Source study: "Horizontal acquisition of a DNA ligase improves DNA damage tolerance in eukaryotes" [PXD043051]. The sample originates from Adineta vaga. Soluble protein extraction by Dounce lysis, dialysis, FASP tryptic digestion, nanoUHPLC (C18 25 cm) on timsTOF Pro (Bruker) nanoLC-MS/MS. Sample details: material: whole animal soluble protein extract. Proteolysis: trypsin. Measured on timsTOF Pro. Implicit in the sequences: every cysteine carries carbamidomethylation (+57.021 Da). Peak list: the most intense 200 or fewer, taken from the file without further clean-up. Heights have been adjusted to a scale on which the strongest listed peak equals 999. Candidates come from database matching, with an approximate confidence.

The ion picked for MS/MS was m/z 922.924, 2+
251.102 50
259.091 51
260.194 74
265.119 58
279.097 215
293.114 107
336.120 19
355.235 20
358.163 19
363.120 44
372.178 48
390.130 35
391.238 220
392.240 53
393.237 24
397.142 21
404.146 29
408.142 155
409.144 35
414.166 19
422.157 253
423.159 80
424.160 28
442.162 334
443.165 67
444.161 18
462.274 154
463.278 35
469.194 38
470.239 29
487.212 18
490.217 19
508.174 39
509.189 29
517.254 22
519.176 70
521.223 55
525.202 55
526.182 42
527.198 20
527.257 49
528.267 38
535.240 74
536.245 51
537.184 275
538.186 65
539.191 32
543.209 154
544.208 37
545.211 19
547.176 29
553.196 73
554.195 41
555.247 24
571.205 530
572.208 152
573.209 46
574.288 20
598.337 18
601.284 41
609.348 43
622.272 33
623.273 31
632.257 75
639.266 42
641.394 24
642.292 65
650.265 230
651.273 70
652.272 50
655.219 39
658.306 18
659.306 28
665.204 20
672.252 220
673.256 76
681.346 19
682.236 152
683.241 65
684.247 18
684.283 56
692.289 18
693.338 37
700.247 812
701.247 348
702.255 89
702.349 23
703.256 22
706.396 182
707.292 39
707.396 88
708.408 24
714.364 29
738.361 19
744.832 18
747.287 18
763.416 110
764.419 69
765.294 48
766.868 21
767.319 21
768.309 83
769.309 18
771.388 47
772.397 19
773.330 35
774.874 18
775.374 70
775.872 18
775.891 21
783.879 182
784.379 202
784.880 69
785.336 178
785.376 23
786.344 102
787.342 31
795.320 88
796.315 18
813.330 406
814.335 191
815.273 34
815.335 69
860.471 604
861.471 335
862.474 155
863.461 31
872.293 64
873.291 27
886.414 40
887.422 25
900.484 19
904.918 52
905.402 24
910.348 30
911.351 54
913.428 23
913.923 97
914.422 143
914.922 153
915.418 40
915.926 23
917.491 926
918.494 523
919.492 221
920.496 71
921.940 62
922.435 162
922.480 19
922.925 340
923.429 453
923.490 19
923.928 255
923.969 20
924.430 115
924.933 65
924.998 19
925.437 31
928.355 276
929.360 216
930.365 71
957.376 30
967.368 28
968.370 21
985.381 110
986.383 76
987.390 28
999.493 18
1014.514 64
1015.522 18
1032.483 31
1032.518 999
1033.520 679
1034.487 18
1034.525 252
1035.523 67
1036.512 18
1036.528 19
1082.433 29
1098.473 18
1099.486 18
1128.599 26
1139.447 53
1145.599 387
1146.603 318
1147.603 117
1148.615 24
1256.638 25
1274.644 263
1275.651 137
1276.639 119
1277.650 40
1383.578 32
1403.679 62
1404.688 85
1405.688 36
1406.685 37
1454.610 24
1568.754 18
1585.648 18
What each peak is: [(251.102, "a2"), (259.091, "internal EE"), (260.194, "y2"), (265.119, "internal YE-CO"), (279.097, "b2"), (293.114, "internal YE"), (358.163, "internal EID"), (372.178, "internal EEI"), (390.130, "internal DYE-H2O"), (391.238, "y3"), (392.240, "y3 iso1"), (404.146, "internal YEE-H2O"), (408.142, "internal DYE"), (409.144, "internal DYE iso1"), (414.166, "a3"), (422.157, "internal YEE"), (423.159, "internal YEE iso1"), (424.160, "internal YEE iso2"), (442.162, "b3"), (443.165, "b3 iso1"), (462.274, "y4"), (463.278, "y4 iso1"), (470.239, "internal PGPFA"), (535.240, "internal YEEI"), (536.245, "internal YEEI iso1"), (537.184, "internal DYEE"), (538.186, "internal DYEE iso1"), (539.191, "internal DYEE iso2"), (543.209, "a4"), (544.208, "a4 iso1"), (545.211, "a4 iso2"), (553.196, "b4-H2O"), (554.195, "b4-H2O iso1"), (571.205, "b4"), (572.208, "b4 iso1"), (573.209, "b4 iso2"), (601.284, "internal PGPFAM"), (609.348, "y5"), (672.252, "a5"), (673.256, "a5 iso1"), (682.236, "b5-H2O"), (683.241, "b5-H2O iso1"), (684.247, "b5-H2O iso2"), (693.338, "y13-H2O++"), (700.247, "b5"), (701.247, "b5 iso1"), (702.255, "b5 iso2"), (702.349, "y13++"), (703.256, "b5 iso3"), (706.396, "y6"), (707.396, "y6 iso1"), (763.416, "y7"), (764.419, "y7 iso1"), (774.874, "y14-H2O++"), (783.879, "y14++"), (784.379, "y14++ iso1"), (784.880, "y14++ iso2"), (785.336, "a6"), (785.376, "y14++ iso3"), (786.344, "a6 iso1"), (787.342, "a6 iso2"), (795.320, "b6-H2O"), (813.330, "b6"), (814.335, "b6 iso1"), (815.335, "b6 iso2"), (860.471, "y8"), (861.471, "y8 iso1"), (862.474, "y8 iso2"), (910.348, "b7-H2O"), (913.923, "precursor-H2O++"), (914.422, "precursor-H2O++ iso1"), (914.922, "precursor-H2O++ iso2"), (915.418, "precursor-H2O++ iso3"), (917.491, "y9"), (918.494, "y9 iso1"), (919.492, "y9 iso2"), (920.496, "y9 iso3"), (922.925, "precursor++"), (923.429, "precursor++ iso1"), (923.928, "precursor++ iso2"), (924.430, "precursor++ iso3"), (928.355, "b7"), (929.360, "b7 iso1"), (930.365, "b7 iso2"), (967.368, "b8-H2O"), (968.370, "b8-H2O iso1"), (985.381, "b8"), (986.383, "b8 iso1"), (987.390, "b8 iso2"), (1014.514, "y10-H2O"), (1015.522, "y10-H2O iso1"), (1032.518, "y10"), (1033.520, "y10 iso1"), (1034.525, "y10 iso2"), (1035.523, "y10 iso3"), (1082.433, "b9"), (1139.447, "b10"), (1145.599, "y11"), (1146.603, "y11 iso1"), (1147.603, "y11 iso2"), (1148.615, "y11 iso3"), (1256.638, "y12-H2O"), (1274.644, "y12"), (1275.651, "y12 iso1"), (1383.578, "b12"), (1403.679, "y13"), (1404.688, "y13 iso1"), (1405.688, "y13 iso2"), (1406.685, "y13 iso3"), (1454.610, "b13"), (1585.648, "b14")]
Proposed peptides:
- YDYEEIDGPGPFAMLK, high, 99%
Modified residues: none
Molecular formula: C85H121N17O27S
Calculated monoisotopic mass: 1843.8339 Da
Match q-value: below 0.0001
Precursor neutral mass: 1843.833 Da